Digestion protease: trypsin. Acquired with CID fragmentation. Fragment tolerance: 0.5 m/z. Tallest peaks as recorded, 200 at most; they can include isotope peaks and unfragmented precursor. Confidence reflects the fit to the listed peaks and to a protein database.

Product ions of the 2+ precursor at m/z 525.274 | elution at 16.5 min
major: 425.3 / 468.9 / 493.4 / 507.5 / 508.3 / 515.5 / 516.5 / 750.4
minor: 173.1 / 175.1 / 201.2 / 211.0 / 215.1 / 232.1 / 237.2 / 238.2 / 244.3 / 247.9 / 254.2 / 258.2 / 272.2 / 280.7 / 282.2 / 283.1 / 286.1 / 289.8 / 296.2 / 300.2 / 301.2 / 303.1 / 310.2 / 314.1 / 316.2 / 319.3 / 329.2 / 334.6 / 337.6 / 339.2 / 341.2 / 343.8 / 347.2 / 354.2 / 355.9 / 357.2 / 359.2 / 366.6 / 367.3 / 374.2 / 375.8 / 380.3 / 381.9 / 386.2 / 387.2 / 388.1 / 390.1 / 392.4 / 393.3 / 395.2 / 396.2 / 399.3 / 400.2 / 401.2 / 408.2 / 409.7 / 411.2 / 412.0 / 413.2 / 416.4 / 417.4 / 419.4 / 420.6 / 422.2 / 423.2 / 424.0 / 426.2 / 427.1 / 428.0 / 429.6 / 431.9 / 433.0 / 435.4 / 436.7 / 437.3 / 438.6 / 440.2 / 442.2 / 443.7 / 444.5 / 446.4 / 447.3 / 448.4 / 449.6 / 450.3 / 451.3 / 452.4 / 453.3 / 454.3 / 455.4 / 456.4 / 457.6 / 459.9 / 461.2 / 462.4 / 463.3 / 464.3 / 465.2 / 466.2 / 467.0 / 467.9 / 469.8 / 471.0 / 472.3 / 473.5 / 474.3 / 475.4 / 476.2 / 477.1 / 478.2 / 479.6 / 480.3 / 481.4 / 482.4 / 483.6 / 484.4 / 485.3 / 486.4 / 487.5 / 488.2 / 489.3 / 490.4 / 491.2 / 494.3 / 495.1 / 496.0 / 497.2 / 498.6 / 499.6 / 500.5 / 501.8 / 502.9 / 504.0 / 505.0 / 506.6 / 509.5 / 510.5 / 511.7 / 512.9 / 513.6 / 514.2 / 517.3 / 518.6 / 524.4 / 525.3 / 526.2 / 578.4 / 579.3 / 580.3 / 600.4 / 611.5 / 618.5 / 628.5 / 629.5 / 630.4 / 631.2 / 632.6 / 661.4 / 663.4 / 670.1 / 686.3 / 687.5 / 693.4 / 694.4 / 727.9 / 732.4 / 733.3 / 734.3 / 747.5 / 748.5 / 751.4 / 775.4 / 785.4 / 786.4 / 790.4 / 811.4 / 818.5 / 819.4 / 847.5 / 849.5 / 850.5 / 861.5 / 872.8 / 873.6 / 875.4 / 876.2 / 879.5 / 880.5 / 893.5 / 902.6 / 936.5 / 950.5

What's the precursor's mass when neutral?
In daltons, 1048.533, from (m/z − 1.00728) × 2.

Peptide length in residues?
Residues: 10.

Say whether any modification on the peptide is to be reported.
Yes, as follows: oxidation on M7.

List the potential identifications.
ISVGDKM(+15.99)AGR (confidence 0.99)

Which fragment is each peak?
ion	m/z
b2	201.2
y7^2	375.8
y8^2	425.3
y4	450.3
y9^2	468.9
b5	472.3
precursor-18^2	516.5
y5	578.4
y5 13C	579.3
y6	693.4
y6 13C	694.4
y7	750.4
y7 13C	751.4
y8	849.5
y8 13C	850.5

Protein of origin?
DNA-directed RNA polymerase subunit beta (rpoB, A0A1M5ZRY5, Butyrivibrio fibrisolvens), residues 941 to 950; the same sequence is also encoded elsewhere (other genes: 4).

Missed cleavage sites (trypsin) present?
1 missed, following K6.